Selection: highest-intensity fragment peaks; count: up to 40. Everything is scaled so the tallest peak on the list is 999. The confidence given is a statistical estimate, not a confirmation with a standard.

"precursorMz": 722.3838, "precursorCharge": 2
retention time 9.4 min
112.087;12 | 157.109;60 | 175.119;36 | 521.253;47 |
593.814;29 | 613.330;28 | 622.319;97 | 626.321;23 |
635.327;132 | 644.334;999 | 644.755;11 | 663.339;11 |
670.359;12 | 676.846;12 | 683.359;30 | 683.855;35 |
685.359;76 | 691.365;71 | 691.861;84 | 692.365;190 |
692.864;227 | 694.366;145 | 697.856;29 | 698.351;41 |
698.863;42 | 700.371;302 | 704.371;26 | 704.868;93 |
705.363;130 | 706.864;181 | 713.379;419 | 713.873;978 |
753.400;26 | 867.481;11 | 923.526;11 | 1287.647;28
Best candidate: RPAQSVNR(+14.02)GGMTR - 90%
PTMs: methylation on R8
Elemental formula: C57H102N24O18S
Calculated mass: 1442.7525 Da
Mass error: +0.4 ppm
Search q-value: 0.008
Protein's organism: Homo sapiens
Identified fragments:
mz,ion
175.119,y1
521.253,y5
691.365,y6
1287.647,y12
644.334,y12^2+
753.400,b7
923.526,b8
635.327,b12^2+
157.109,y1-H2O
626.321,b12-H2O^2+
713.379,precursor-H2O^2+
713.873,precursor-NH3^2+
112.087,R-NH3 immonium

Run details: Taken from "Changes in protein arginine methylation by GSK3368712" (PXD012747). The sample was sourced from Homo sapiens. Proteins were proteolysed with trypsin. Fragmented by HCD.